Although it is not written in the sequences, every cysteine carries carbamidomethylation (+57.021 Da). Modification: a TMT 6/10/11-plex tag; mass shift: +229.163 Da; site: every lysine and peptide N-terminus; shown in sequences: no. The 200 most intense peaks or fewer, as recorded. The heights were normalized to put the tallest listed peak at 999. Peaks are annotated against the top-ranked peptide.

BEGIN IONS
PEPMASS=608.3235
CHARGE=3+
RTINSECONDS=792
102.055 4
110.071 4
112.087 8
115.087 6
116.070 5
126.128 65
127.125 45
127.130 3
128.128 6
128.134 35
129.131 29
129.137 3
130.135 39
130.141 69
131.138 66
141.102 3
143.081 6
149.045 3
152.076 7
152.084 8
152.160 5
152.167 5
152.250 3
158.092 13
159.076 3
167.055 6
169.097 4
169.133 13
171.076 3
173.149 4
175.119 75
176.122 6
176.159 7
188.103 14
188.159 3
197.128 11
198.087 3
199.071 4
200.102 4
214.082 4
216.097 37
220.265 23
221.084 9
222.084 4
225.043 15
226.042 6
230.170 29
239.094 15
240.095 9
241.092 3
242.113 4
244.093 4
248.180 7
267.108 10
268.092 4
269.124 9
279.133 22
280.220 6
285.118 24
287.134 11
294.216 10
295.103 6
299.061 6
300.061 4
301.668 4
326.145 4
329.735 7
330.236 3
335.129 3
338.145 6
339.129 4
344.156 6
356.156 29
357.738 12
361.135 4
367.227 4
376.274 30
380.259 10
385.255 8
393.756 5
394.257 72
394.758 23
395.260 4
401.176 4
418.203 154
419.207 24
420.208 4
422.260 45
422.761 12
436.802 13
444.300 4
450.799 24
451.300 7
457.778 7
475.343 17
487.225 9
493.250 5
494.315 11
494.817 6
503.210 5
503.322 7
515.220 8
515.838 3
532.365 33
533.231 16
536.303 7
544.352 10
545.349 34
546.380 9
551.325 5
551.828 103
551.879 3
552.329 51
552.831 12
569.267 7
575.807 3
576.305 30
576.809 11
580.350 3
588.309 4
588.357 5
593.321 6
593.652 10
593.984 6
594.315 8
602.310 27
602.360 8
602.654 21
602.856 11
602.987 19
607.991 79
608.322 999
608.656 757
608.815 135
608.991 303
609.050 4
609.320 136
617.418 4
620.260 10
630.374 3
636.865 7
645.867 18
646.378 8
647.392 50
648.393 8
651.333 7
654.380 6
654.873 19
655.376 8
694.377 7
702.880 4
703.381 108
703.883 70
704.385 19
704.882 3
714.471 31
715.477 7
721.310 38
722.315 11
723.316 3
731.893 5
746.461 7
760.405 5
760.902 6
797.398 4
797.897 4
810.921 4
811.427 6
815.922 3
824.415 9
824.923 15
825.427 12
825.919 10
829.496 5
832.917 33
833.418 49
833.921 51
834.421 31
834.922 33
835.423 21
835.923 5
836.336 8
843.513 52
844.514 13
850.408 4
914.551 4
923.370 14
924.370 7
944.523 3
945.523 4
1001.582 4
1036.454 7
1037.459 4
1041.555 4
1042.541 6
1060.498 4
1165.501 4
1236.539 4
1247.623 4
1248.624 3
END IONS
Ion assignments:
* 175.119 = y1 +R
* 418.203 = y4 +GGE
* 533.231 = y5 +N(deam)
* 620.260 = y6 +S
* 721.310 = y7 +T
* 836.336 = y8 +D
* 923.370 = y9 +S
* 1036.454 = y10 +I
* 1165.501 = y11 +E
* 1236.539 = y12 +A
* 294.216 = b1²⁺ +K
* 329.735 = b2²⁺ +A
* 394.257 = b3²⁺ +E
* 450.799 = b4²⁺ +I
* 494.315 = b5²⁺ +S
* 551.828 = b6²⁺ +D
* 645.867 = b8²⁺ +TS
* 703.381 = b9²⁺ +N(deam)
* 731.893 = b10²⁺ +G
* 760.405 = b11²⁺ +G
* 824.923 = b12²⁺ +E
* 158.092 = y1-NH3
* 287.134 = y2-NH3
* 344.156 = y3-NH3
* 401.176 = y4-NH3
* 515.220 = y5-H2O
* 385.255 = b3-H2O²⁺
* 636.865 = b8-H2O²⁺
* 694.377 = b9-H2O²⁺
* 815.922 = b12-H2O²⁺
* 608.322 = parent³⁺
* 244.093 = internal GGE
* 361.135 = internal TSN(deam)G
* 102.055 = immonium E
* 112.087 = immonium R-NH3
* 230.170 = whole tag
* 126.128 = reporter
* 127.125 = reporter
* 127.130 = reporter
* 128.128 = reporter
* 128.134 = reporter
* 129.131 = reporter
* 129.137 = reporter
* 130.135 = reporter
* 130.141 = reporter
* 131.138 = reporter
* 176.122 = y1+i
* 330.236 = b2²⁺+i
* 394.758 = b3²⁺+i
* 395.260 = b3²⁺+2i
* 419.207 = y4+i
* 420.208 = y4+2i
* 451.300 = b4²⁺+i
* 494.817 = b5²⁺+i
* 552.329 = b6²⁺+i
* 552.831 = b6²⁺+2i
* 608.656 = parent³⁺+i
* 608.991 = parent³⁺+2i
* 609.320 = parent³⁺+3i
* 703.883 = b9²⁺+i
* 704.385 = b9²⁺+2i
* 704.882 = b9²⁺+3i
* 722.315 = y7+i
* 723.316 = y7+2i
* 760.902 = b11²⁺+i
* 825.427 = b12²⁺+i
* 924.370 = y9+i
* 1037.459 = y10+i
Proposed sequence: KAEISDTSN(deam)GGER (confidence 0.99)
Modifications: deamidation on N9
Calculated monoisotopic mass: 1821.9474 Da
Precursor mass error: +0.7 ppm
Neutral mass: 1821.949 Da
Order taken from the database: none

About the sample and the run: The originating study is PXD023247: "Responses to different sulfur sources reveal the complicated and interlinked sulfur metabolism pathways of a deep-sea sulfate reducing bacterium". Sample organism: Oceanidesulfovibrio marinus. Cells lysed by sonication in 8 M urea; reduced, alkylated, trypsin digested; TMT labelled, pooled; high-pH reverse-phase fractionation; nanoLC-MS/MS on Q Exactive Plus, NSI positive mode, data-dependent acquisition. The sample: run type: fraction series; strain: CS1; material: cells. Digested with trypsin. Fragmentation was carried out by HCD, with Q Exactive Plus as the instrument.